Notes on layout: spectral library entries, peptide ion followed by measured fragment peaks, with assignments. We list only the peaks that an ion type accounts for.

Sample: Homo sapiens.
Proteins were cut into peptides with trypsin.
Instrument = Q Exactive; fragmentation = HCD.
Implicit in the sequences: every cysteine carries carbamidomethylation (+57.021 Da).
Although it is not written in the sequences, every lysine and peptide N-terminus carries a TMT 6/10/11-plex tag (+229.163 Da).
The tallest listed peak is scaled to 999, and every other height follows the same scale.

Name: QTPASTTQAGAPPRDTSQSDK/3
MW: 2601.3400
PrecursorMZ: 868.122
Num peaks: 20
230.170 883 cleaved tag
330.233 243 a_1+
358.228 677 b_1+
376.276 999 y_1+
431.283 92 a_2+
459.276 572 b_2+
627.367 73 b_4+
671.841 118 y_10-NH3++
680.356 231 y_10++
715.873 83 y_11++
744.382 76 y_12++
815.442 94 b_6+
862.121 71 precursor-H2O+++
862.449 130 precursor-NH3+++
894.471 225 y_6+
1013.018 89 b_18++
1072.536 561 y_19++
1114.047 426 b_20++
1123.058 241 y_20++
1172.612 80 b_10+
Certainty: firm, 99%